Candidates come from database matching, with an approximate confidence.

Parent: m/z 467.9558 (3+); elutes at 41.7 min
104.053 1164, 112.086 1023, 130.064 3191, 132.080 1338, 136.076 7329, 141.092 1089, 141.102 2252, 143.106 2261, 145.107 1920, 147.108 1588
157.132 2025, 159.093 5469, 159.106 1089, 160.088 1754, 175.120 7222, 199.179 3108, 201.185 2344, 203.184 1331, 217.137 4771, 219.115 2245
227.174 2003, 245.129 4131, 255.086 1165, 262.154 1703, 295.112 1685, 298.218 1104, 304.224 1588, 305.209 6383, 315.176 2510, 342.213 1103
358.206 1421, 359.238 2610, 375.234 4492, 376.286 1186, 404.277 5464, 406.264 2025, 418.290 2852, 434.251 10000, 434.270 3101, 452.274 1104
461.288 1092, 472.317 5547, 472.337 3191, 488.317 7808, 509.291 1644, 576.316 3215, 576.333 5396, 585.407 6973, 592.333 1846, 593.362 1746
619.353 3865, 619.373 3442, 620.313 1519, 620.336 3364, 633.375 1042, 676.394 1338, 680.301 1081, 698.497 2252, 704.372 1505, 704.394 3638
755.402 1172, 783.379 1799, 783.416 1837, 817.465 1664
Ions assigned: y1 175.120, y3 359.238, y4 472.317, y5 585.407, y6 698.497, b1 404.277, b3 576.333, b4 704.394, b5 817.465, y3-NH3 342.213, a1 376.286, a4 676.394, Imm-R-NH3 112.086
Matches:
1. [iTRAQ8plex]-VGDQILLAIR, probability 90%
Theoretical neutral mass: 1400.8658 Da
Precursor mass error: -14.4 ppm
Source protein: Large ribosomal subunit protein uL14m (Mrpl14, Q9D1I6)
Taxon: Mus musculus
Neutral mass: 1400.846 Da
Stretches of unproven order: G2-D3, A8-I9

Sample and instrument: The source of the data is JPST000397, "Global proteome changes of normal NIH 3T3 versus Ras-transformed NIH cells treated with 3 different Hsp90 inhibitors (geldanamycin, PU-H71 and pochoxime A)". The origin of the sample is Mus musculus. Sample conditions: material: cultured fibroblast cells; time: 24 h treatment; medium: DMEM with 10% fetal bovine serum; mixed in run: normal NIH-3T3 and Ras-transformed NIH-3T3 cells treated with vehicle (DMSO), geldanamycin, PU-H71 or pochoxime A. Proteins were cut into peptides with trypsin. The instrument in this experiment was TripleTOF 5600.